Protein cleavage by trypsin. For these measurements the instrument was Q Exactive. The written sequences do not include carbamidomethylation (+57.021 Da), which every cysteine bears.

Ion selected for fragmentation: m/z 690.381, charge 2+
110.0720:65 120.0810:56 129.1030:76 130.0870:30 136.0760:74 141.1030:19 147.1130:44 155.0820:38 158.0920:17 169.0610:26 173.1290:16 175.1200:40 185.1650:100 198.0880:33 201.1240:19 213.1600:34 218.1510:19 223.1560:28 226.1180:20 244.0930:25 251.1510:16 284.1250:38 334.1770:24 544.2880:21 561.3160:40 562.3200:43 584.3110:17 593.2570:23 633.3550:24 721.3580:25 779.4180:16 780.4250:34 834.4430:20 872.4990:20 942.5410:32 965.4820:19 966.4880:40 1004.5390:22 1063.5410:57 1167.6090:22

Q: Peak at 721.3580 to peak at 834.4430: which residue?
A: They sit 113.0850 apart, and that matches leucine or isoleucine (L/I) (residue mass 113.0841).

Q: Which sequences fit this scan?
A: {"LVYGLLKDEMAK": 0.99}

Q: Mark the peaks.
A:
  129.1030 y1-H2O
  130.0870 y1-NH3
  136.0760 immonium Y
  147.1130 y1
  185.1650 a2
  201.1240 y2-NH3
  213.1600 b2
  218.1510 y2
  334.1770 internal YGL
  584.3110 y10^2+
  593.2570 y5
  721.3580 y6
  834.4430 y7
  1004.5390 y9
  1167.6090 y10